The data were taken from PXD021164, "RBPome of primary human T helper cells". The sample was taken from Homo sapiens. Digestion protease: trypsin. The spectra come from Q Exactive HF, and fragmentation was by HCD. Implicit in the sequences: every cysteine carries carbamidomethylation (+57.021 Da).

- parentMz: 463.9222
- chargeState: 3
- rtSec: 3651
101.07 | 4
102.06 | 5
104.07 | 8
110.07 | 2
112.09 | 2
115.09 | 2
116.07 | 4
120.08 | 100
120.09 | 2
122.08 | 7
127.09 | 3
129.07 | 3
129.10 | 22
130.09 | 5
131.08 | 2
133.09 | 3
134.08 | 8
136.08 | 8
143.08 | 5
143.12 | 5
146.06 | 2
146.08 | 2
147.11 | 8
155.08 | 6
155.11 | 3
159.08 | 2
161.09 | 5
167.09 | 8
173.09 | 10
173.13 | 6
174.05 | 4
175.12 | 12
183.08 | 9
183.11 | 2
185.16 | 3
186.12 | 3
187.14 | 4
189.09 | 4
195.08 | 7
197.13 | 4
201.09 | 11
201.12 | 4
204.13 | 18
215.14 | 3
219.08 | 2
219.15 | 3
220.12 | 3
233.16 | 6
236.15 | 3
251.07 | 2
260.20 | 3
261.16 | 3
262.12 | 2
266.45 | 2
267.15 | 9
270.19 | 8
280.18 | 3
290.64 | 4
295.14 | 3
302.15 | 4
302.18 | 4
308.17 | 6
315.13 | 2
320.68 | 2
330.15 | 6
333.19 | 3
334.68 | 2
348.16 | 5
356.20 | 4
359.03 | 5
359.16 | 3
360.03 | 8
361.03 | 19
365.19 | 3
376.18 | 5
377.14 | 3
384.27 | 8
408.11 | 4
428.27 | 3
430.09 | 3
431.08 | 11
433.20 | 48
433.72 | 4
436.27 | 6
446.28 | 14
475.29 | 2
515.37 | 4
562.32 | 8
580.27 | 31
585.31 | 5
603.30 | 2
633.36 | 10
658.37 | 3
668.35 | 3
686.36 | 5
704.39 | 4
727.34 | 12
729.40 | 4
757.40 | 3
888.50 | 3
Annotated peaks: y1 = 147.11 | y2 = 260.20 | y4 = 475.29 | y5 = 562.32 | y6 = 633.36 | y7 = 704.39 | b2 = 270.19 | b4 = 585.31 | b5 = 686.36 | b6 = 757.40 | y1-H2O = 129.10 | y1-NH3 = 130.09 | y6-H2O^2+ = 308.17 | b2-NH3^2+ = 127.09 | b3-H2O^2+ = 175.12 | b5-H2O = 668.35 | b5-H2O^2+ = 334.68 | a5 = 658.37 | Q immonium = 101.07 | R-NH3 immonium = 112.09
Proposed peptide: RIPW[+31.9898]TAASSQLK
ID confidence: 40%
Lower-ranked matches: other (60%)